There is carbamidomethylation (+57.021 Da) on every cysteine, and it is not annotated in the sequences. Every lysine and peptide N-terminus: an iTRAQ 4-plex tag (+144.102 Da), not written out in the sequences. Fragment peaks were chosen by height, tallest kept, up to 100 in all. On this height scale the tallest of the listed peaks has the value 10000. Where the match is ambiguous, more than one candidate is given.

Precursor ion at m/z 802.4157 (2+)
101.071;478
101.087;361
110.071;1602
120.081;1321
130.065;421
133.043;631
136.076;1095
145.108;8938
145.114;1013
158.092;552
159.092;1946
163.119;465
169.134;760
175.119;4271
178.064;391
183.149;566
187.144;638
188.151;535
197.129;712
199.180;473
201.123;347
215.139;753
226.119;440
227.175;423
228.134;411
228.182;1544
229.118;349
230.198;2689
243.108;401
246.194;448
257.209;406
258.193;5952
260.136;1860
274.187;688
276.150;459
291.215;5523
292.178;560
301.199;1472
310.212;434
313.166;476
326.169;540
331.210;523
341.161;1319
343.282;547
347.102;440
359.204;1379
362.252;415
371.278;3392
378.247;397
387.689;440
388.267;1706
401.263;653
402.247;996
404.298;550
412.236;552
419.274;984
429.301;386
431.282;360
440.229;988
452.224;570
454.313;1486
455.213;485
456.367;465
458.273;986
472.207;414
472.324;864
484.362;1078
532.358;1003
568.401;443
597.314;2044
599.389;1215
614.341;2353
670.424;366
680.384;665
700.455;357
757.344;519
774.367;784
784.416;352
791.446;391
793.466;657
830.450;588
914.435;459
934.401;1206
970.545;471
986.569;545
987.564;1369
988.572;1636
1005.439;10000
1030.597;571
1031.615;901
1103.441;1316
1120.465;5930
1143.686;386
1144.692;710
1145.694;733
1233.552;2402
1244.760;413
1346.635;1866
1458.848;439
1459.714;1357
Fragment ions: 175.119 y1 +R; 274.187 y2 +V; 614.341 y5 +PGW; 774.367 y6 +C; 387.689 y6^2+; 934.401 y7 +C; 1005.439 y8 +A; 1120.465 y9 +N[+0.9840]; 1233.552 y10 +L; 1346.635 y11 +L; 258.193 b1 +I; 371.278 b2 +L; 484.362 b3 +L; 599.389 b4 +N[+0.9840]; 670.424 b5 +A; 830.450 b6 +C; 158.092 y1-NH3; 597.314 y5-NH3; 757.344 y6-NH3; 1103.441 y9-NH3; 230.198 a1; 343.282 a2; 456.367 a3; 199.180 internal LL-CO; 201.123 internal LN[+0.9840]-CO; 227.175 internal LL; 229.118 internal LN[+0.9840]; 341.161 internal PGW; 347.102 internal N[+0.9840]AC; 440.229 internal PGWV; 133.043 imm(C(cam)); 159.092 imm(W); 145.108 intact tag
Best hit: ILLN[+0.9840]ACCPGWVR (0.99)
PTMs: deamidation on N4 | Monoisotopic mass: 1602.8132 Da

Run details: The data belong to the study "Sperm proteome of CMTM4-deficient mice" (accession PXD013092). In terms of species, the sample is from Mus musculus. Recorded for this sample: material: sperm; itraq mix: Cmtm4 knockout and wild type. Proteolysis: trypsin. Acquired on Q Exactive.